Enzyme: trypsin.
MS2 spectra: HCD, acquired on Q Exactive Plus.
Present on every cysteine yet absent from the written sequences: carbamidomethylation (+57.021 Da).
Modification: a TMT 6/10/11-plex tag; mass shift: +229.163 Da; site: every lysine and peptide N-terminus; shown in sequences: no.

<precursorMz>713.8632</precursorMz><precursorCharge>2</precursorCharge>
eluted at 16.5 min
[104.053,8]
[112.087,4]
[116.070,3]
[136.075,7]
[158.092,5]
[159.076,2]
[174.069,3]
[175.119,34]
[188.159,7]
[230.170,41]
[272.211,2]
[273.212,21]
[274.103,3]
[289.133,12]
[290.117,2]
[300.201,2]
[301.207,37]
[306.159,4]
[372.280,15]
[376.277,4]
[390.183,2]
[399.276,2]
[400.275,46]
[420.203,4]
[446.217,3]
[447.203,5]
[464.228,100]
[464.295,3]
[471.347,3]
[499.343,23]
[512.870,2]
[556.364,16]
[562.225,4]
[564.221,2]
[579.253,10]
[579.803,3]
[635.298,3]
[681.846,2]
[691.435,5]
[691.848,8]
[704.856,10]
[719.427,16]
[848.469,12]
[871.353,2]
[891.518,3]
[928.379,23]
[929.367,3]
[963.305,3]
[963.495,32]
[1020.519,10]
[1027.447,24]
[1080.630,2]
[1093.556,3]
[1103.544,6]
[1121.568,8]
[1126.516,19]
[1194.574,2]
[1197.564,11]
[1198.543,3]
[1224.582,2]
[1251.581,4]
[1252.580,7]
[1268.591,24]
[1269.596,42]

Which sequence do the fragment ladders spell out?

Neutral mass 1425.712 Da (precursor m/z 713.8632, 2+).

Stepping through the y ions from the C-terminus, beginning from water plus a proton (19.018):
y1 175.119: +156.101 = R
y2 306.159: +131.040 = M
y4 464.228: +158.069 = maybe A + S, or G + T; order not shown
y5 579.253: +115.025 = D
y7 871.353: +292.100 = maybe E + Y; order not shown
y8 928.379: +57.026 = G
y9 1027.447: +99.068 = V
y10 1126.516: +99.069 = V
Between the last y ion and the whole peptide (MH+): 300.20 = A with the terminal +229.16

b ions: N-terminus first, starting mass one proton (1.007):
b1 301.207: +300.200 = A with the terminal +229.16
b2 400.275: +99.068 = V
b3 499.343: +99.068 = V
b4 556.364: +57.021 = G
b5 719.427: +163.063 = Y
b6 848.469: +129.042 = E
b7 963.495: +115.026 = D
b8 1020.519: +57.024 = G
b9 1121.568: +101.049 = T
From: last b ion; to: whole peptide (MH+ - H2O); difference: 287.14 = maybe M + R, or T + W; order not shown

AVVGYEDGTMR is the matched peptide, and its calculated mass is 1425.713 Da.

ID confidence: 99%
Explained peaks:
104.053: Imm-M
112.087: Imm-R-NH3
136.075: Imm-Y
158.092: y1-NH3
159.076: int. GT
175.119: y1
230.170: intact tag
273.212: a1
274.103: int. DGT
289.133: y2-NH3
290.117: int. GTM
301.207: b1
306.159: y2
372.280: a2
390.183: y3-NH3
400.275: b2
446.217: y4-H2O
447.203: y4-NH3
464.228: y4
471.347: a3
499.343: b3
556.364: b4
562.225: y5-NH3
579.253: y5
691.435: a5
704.856: parent-H2O^2
719.427: b5
848.469: b6
871.353: y7
928.379: y8
963.495: b7
1020.519: b8
1027.447: y9
1103.544: b9-H2O
1121.568: b9
1126.516: y10